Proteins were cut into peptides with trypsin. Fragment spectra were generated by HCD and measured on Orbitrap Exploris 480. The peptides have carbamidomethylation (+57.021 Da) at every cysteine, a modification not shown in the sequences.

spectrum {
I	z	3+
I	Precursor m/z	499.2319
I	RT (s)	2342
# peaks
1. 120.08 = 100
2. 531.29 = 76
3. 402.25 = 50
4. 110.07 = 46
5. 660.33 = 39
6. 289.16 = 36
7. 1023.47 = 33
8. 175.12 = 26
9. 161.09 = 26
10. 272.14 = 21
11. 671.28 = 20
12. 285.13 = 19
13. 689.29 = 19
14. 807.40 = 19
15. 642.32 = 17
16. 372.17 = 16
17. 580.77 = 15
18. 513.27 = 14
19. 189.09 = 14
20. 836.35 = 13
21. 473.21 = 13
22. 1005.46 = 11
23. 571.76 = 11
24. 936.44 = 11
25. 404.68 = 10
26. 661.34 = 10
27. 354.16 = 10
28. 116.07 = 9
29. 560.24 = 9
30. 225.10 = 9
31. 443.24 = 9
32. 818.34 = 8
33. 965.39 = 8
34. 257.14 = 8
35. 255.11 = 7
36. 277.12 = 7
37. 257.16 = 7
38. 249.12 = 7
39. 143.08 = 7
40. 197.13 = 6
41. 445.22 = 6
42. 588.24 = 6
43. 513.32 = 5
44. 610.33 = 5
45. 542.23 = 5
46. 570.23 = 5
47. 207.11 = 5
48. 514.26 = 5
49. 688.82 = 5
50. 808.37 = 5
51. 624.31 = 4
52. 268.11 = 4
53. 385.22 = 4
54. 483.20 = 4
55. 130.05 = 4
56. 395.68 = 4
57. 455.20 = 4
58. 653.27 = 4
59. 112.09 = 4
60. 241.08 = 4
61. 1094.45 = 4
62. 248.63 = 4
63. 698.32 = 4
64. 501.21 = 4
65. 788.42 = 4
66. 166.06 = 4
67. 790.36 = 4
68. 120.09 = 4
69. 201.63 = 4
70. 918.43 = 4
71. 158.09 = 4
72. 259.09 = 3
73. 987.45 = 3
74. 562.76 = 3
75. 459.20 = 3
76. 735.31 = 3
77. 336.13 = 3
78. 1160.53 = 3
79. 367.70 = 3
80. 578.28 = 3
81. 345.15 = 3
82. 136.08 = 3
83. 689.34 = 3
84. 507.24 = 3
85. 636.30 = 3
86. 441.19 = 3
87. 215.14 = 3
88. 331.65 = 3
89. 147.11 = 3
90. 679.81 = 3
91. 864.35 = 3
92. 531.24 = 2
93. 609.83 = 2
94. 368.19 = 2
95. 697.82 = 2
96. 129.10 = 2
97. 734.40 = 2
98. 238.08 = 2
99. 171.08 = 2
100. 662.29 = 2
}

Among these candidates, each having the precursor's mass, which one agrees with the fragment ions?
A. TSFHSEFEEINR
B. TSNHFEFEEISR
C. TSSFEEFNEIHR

A, namely TSFHSEFEEINR. Matched b and y ions stand at 21 for A, 3 for B and 3 for C.

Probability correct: 0.99
Peak identities: 175.12 y1, 289.16 y2, 402.25 y3, 201.63 y3++, 531.29 y4, 660.33 y5, 807.40 y6, 936.44 y7, 1023.47 y8, 1160.53 y9, 580.77 y9++, 697.82 y11++, 189.09 b2, 473.21 b4, 560.24 b5, 689.29 b6, 345.15 b6++, 836.35 b7, 965.39 b8, 483.20 b8++, 1094.45 b9, 158.09 y1-NH3, 272.14 y2-NH3, 385.22 y3-NH3, 513.27 y4-H2O, 514.26 y4-NH3, 257.14 y4-H2O++, 642.32 y5-H2O, 918.43 y7-H2O, 1005.46 y8-H2O, 571.76 y9-H2O++, 688.82 y11-H2O++, 171.08 b2-H2O, 455.20 b4-H2O, 542.23 b5-H2O, 671.28 b6-H2O, 818.34 b7-H2O, 161.09 a2, 445.22 a4, 225.10 internal HS, 241.08 internal EE-H2O, 249.12 internal EF-CO, 259.09 internal EE, 277.12 internal EF, 285.13 internal FH, 372.17 internal SFH, 459.20 internal SFHS, 501.21 internal FHSE, 110.07 immonium H, 112.09 immonium R-NH3, 120.08 immonium F